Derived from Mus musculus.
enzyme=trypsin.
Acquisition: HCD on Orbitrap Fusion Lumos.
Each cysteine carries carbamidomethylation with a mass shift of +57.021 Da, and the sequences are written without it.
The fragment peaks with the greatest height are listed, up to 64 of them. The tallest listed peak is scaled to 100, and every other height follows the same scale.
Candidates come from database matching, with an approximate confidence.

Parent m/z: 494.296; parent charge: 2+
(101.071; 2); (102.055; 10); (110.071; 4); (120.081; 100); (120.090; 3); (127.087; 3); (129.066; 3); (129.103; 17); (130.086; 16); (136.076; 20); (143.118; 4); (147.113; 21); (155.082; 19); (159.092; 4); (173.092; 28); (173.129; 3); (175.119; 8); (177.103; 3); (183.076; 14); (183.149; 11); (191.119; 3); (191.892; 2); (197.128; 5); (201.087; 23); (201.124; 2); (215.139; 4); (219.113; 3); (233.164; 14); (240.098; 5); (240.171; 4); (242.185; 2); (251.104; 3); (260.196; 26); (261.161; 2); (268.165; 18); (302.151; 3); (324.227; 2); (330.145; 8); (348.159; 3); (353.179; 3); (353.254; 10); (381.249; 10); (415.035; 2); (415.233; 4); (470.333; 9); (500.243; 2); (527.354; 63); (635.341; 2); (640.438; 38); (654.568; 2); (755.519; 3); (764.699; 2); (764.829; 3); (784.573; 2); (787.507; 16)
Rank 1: EAFLGPILK
Match confidence: 99%
Other contenders: none close
Cleavages seen: 6 of 8
Protein match: Nucleolar complex protein 2 homolog (Noc2l, Q9WV70)
Location: 327-335
Taxon: Mus musculus
Measured neutral mass: 986.577 Da
Order taken from the database: E1-A2, P6-I7
Labelled peaks: 147.113 y(1) +K; 260.196 y(2) +L; 470.333 y(4) +PI; 527.354 y(5) +G; 640.438 y(6) +L; 787.507 y(7) +F; 201.087 b(2) +EA; 348.159 b(3) +F; 129.103 y(1)-H2O; 130.086 y(1)-NH3; 242.185 y(2)-H2O; 183.076 b(2)-H2O; 330.145 b(3)-H2O; 102.055 a(1); 173.092 a(2); 127.087 internal GP-CO; 155.082 internal GP; 191.119 internal AF-CO; 219.113 internal AF; 233.164 internal FL-CO; 261.161 internal FL; 268.165 internal LGP; 324.227 internal PIL; 381.249 internal LGPI; 415.233 internal FLGP; 120.081 imm(F)